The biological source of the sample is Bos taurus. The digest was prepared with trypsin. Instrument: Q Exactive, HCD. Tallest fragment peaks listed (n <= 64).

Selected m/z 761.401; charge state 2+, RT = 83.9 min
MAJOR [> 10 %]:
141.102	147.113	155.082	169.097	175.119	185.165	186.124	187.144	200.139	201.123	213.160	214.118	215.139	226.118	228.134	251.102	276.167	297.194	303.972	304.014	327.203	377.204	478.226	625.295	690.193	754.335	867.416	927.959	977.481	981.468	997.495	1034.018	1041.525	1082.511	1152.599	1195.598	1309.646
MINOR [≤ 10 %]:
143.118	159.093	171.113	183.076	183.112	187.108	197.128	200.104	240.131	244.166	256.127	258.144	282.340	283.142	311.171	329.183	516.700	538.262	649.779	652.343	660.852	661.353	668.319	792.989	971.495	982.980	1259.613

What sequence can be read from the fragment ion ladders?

Precursor m/z 761.401 at 2+ works out to 1520.787 Da neutral mass.

From the C-terminus, the y series, with water plus one proton (19.018) as its origin:
y1 175.119: +156.101 = R
y2 276.167: +101.048 = T
y4 478.226: +202.059 = perhaps A + M, or D + S (order unknown)
y5 625.295: +147.069 = F
y6 754.335: +129.040 = E
y7 867.416: +113.081 = L/I
y8 981.468: +114.052 = N
y9 1082.511: +101.043 = T
y10 1195.598: +113.087 = L/I
y11 1309.646: +114.048 = N
Last y ion to whole peptide (MH+): 212.15 = perhaps L/I + V (order unknown)

b ions, from the N-terminus, starting at a proton (1.007):
b2 213.160: +212.153 = perhaps L/I + V (order unknown)
b3 327.203: +114.043 = N

Combined: [212.153]NLTNLEF[202.059]TR. These steps give only the mass of each gap. Leu and Ile weigh the same, so both are written L.

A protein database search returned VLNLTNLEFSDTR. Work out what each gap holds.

212.153 Da is VL, whose residues add up to 212.152.
202.059 Da is SD, whose residues add up to 202.059.
Total: 1520.783 Da calculated, 1520.787 Da from the precursor.

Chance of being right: 99%
Assignments: 1082.511 (y9), 327.203 (b3), 981.468 (y8), 276.167 (y2), 228.134 (int. LN), 185.165 (a2), 754.335 (y6), 1309.646 (y11), 200.139 (int. LN-CO), 213.160 (b2), 867.416 (y7), 187.144 (int. LT-CO), 625.295 (y5), 1195.598 (y10), 175.119 (y1), 478.226 (y4), 215.139 (int. LT), 197.128 (int. LT-H2O), 311.171 (int. NLT-H2O), 329.183 (int. NLT)